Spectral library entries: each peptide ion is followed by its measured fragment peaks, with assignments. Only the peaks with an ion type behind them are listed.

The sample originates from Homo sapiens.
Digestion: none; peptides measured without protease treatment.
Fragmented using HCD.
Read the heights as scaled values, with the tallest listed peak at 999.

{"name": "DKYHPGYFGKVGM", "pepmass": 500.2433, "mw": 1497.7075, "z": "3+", "moz": [120.081, 136.076, 110.071, 544.252, 516.257, 150.058, 207.080, 318.145, 333.194, 491.266, 389.184, 650.333, 226.118, 432.261, 955.465, 104.053, 638.334, 429.226, 244.129, 434.243], "y": [999, 589, 578, 465, 389, 344, 293, 264, 260, 209, 171, 166, 157, 155, 153, 146, 120, 112, 111, 110], "label": ["immonium F", "immonium Y", "immonium H", "b4", "a4", "y1", "y2", "internal-PGY", "internal-FGK", "y5", "b3-H2O", "internal-PGYFGK", "b2-H2O", "internal-FGKV", "y9", "immonium M", "y6", "internal-KYH", "b2", "y4"]}
Posterior probability: 0.99